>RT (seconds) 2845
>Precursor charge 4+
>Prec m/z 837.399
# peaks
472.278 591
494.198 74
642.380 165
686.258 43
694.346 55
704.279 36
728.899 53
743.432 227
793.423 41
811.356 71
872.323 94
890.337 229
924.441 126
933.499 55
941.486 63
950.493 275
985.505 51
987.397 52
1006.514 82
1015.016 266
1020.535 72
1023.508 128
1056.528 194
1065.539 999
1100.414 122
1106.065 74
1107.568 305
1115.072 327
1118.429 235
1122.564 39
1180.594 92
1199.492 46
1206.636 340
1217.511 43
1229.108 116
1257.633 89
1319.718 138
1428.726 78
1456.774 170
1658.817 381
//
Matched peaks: 472.28 is y4 | 642.38 is y6 | 743.43 is y7 | 933.50 is y8 | 1020.54 is y9 | 1107.57 is y10 | 1206.64 is y11 | 1319.72 is y12 | 1456.77 is y13 | 728.90 is y13^2 | 950.49 is y17^2 | 1015.02 is y18^2 | 1065.54 is y19^2 | 1115.07 is y20^2 | 1180.59 is y21^2 | 1229.11 is y22^2 | 1257.63 is y23^2 | 704.28 is b7 | 890.34 is b9 | 987.40 is b10 | 1118.43 is b11 | 1217.51 is b12 | 941.49 is y17-H2O^2 | 1006.51 is y18-NH3^2 | 1056.53 is y19-H2O^2 | 1106.07 is y20-H2O^2 | 686.26 is b7-H2O | 872.32 is b9-H2O | 1100.41 is b11-H2O | 1199.49 is b12-H2O
Proposed sequence: AESETGEEGPMVTESDIQHIVSSW(kyn)TGIPVEK
ID confidence: 0.90
Mods: oxidation to kynurenine on W24 | Calculated monoisotopic mass: 3345.5558 Da | Bond coverage: 17 of 30 | Protein match: Chaperone protein ClpC1, chloroplastic (CLPC1, Q9FI56) | Protein positions: 560-590 | Organism: Arabidopsis thaliana | Measured neutral mass: 3345.567 Da | Order not shown by the fragments: A1-E7, S15-Q18, G26-I27, P28-K31

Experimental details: The origin of the sample is Arabidopsis thaliana. Experimental condition: material: rosette leaf, StrepTactin affinity eluate. Enzyme: trypsin. The instrument in this experiment was Q Exactive.